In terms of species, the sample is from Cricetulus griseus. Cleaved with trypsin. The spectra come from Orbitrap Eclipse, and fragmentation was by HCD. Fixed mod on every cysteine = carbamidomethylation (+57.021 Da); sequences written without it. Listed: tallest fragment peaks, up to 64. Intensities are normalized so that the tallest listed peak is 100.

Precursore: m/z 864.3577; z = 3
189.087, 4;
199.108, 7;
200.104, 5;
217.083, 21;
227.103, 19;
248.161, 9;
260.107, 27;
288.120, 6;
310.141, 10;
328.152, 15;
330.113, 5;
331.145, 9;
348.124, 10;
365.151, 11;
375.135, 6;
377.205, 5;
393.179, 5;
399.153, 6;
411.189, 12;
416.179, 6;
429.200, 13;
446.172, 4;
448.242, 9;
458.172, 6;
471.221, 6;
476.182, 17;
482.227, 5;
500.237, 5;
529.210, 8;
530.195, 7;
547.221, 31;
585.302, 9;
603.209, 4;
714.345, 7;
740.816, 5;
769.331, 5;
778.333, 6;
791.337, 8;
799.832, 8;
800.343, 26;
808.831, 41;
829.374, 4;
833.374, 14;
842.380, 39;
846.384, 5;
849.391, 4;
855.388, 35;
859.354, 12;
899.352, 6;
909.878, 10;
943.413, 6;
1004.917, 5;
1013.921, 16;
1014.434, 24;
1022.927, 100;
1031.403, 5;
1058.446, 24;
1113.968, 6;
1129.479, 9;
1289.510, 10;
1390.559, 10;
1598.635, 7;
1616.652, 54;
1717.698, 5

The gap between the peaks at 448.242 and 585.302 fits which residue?
The gap is 137.060, which matches histidine (H), residue mass 137.059.

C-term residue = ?
Lysine, i.e. K.

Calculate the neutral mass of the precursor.
In daltons, 2590.051, from (m/z − 1.00728) × 3.

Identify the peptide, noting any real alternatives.
TDMQAPETTPETCDANDEHAETK
Certainty: firm, 99%

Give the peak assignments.
248.161: y(2), 377.205: y(3), 448.242: y(4), 585.302: y(5), 714.345: y(6), 829.374: y(7), 943.413: y(8), 1129.479: y(10), 1289.510: y(11), 1390.559: y(12), 1616.652: y(14), 808.831: y(14)++, 1717.698: y(15), 859.354: y(15)++, 909.878: y(16)++, 1022.927: y(18)++, 1058.446: y(19)++, 217.083: b(2), 348.124: b(3), 476.182: b(4), 547.221: b(5), 1598.635: y(14)-H2O, 799.832: y(14)-H2O++, 1013.921: y(18)-H2O++, 1113.968: y(20)-NH3++, 330.113: b(3)-H2O, 458.172: b(4)-H2O, 529.210: b(5)-H2O, 530.195: b(5)-NH3, 189.087: a(2), 199.108: internal TP, 200.104: internal QA, 227.103: internal PE, 260.107: internal MQ, 310.141: internal PET-H2O, 328.152: internal PET, 331.145: internal MQA, 375.135: internal DMQ, 429.200: internal PETT, 446.172: internal DMQA, 603.209: internal PETCD

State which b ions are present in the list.
b2, b3, b4 and b5.

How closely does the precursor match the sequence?
Taking 864.3551 as the calculated m/z, the error equals +3.0 ppm.